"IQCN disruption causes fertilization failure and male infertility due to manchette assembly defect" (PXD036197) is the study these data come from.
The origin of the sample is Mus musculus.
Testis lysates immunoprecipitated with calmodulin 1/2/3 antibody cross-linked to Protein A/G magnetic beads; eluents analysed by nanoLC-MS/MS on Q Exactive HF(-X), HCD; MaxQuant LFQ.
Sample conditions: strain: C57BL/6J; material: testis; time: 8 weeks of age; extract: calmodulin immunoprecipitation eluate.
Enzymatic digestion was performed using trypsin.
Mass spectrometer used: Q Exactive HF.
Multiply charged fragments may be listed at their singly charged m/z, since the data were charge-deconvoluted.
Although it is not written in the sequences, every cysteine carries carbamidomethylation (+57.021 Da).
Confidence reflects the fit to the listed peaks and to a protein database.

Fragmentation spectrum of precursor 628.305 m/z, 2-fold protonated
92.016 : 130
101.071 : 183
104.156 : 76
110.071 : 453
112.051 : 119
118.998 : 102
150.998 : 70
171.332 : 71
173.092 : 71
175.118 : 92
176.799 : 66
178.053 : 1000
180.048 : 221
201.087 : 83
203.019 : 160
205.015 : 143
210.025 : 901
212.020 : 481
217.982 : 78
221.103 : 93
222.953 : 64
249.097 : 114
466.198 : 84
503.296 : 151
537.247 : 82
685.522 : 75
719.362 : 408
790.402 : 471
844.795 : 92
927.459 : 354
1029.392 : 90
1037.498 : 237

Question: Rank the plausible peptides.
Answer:
1. AEQHASELQSR: 0.99

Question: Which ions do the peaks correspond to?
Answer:
mz,ion
101.07,Q immonium
110.07,H immonium
173.09,a2
175.12,y1
201.09,b2
466.20,b4
503.30,y4
537.25,b5
719.36,y6
790.40,y7
927.46,y8
1037.50,y9-H2O